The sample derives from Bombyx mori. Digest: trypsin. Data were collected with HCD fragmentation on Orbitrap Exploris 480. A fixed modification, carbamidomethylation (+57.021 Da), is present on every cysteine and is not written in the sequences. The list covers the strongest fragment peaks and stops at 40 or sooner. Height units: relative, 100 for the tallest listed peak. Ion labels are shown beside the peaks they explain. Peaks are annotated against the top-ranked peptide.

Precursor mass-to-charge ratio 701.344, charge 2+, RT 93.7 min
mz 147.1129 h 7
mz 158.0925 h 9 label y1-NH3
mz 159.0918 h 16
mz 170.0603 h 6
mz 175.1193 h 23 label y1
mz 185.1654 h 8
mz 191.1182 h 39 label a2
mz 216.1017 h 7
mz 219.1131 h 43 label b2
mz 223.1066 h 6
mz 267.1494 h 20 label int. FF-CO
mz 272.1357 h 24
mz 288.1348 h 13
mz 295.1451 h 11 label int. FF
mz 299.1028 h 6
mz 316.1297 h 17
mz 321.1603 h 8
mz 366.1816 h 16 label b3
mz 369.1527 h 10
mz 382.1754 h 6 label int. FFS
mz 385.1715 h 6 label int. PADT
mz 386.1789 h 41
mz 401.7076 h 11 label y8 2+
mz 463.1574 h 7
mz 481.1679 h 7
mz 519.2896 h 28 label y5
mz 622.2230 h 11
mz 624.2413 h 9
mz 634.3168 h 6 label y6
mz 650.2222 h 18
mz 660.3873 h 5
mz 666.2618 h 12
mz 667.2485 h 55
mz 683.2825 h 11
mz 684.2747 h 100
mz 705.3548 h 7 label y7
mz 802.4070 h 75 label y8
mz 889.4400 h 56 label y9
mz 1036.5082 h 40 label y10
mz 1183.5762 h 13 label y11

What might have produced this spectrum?
AFFFSPADTGVSR, 0.99

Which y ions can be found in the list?
y1, y5, y6, y7, y8, y9, y10 and y11.